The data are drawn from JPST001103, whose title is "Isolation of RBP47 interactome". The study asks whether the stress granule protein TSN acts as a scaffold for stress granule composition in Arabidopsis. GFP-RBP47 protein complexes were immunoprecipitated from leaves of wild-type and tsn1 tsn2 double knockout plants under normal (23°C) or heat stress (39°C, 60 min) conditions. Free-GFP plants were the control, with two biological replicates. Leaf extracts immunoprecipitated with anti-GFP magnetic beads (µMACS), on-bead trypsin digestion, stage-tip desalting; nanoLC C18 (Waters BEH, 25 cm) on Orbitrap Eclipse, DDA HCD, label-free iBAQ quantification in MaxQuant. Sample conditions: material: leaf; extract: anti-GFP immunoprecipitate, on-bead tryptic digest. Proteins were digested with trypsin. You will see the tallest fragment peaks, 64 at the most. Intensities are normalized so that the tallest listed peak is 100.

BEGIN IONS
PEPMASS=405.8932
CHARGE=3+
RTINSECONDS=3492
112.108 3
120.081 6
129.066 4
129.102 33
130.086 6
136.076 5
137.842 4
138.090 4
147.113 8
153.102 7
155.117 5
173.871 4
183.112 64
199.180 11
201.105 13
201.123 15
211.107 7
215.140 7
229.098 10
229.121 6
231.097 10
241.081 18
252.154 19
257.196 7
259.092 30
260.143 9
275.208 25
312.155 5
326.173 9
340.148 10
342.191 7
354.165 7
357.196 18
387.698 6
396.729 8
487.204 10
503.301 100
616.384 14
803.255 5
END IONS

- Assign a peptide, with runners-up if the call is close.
  EVEEIIPMKK
ID confidence: 0.99
Lower-ranked matches: none close

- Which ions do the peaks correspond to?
  129.102 = y1-H2O+, 130.086 = y1-NH3+, 147.113 = y1+, 201.105 = int PM-CO, 201.123 = a2+, 211.107 = b2-H2O+, 229.098 = int PM, 229.121 = b2+, 231.097 = int EE-CO, 241.081 = int EE-H2O, 252.154 = y4++, 257.196 = y2-H2O+, 259.092 = int EE, 260.143 = int MK, 275.208 = y2+, 340.148 = b3-H2O+, 357.196 = int PMK, 487.204 = b4+, 503.301 = y4+, 616.384 = y5+

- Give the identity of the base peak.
  The peak at m/z 503.301 is y4+: the last 4 residues (PMKK), charge 1+.

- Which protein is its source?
  Protein HEAT INTOLERANT 4 (HIT4, A2RVJ8), residues 238 to 247; it is shared, with other genes numbering 2.

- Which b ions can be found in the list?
  b2 and b4.

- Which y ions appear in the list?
  y1, y2, y4 and y5.